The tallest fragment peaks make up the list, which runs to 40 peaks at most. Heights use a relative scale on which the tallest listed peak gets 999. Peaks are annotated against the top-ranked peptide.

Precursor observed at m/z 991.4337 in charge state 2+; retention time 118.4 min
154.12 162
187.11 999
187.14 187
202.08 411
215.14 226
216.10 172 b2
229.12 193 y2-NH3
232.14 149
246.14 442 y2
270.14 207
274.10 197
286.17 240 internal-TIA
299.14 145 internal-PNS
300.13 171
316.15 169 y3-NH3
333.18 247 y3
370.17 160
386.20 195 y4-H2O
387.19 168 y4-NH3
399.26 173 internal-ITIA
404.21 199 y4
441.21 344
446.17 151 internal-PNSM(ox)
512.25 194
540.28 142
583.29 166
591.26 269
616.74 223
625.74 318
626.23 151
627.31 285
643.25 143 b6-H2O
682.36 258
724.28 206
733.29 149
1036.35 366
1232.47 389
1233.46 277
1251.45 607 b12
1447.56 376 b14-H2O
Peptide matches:
* NTPNSM(ox)SSADDDITIASNL: 90%
PTMs: oxidation on M6
Formula: C78H128N22O36S
Monoisotopic mass: 1980.8582 Da
Precursor mass error: -2.7 ppm
Explained intensity: 35%
Backbone bonds with an ion: 5 of 18
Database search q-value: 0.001
Source protein: Calcineurin-like phosphoesterase domain-containing protein (CHLRE_03g185200v5, A8IRJ2)
Residues: 396-414

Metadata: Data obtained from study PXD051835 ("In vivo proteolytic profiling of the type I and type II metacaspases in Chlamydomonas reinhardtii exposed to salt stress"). The sample derives from Chlamydomonas reinhardtii. The sample: material: cells; extract: N-terminal peptides enriched by strong cation exchange; mix: wild type (light label) and metacaspase mutant (heavy label). The protease here was trypsin. Fragmentation: HCD; instrument: Q Exactive HF.